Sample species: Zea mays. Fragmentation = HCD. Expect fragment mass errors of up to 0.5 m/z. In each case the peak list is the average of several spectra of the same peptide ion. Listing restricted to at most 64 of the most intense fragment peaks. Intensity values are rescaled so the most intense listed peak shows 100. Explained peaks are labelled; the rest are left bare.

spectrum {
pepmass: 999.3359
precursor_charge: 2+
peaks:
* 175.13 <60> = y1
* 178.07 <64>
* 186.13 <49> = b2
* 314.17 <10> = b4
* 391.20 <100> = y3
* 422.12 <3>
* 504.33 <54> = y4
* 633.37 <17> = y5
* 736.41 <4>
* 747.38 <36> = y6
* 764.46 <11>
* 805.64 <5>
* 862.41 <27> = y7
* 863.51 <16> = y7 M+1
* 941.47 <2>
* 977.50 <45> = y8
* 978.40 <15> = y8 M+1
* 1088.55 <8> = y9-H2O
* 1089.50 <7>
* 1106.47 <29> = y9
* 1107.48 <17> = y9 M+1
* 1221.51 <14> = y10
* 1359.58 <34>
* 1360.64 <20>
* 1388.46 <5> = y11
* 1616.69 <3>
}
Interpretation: NAAGES[Phospho]S[Phospho]DEDDNEITDR
Chance of being right: 0.99
PTMs: phosphorylation on S6 and phosphorylation on S7 | Explained intensity: 77%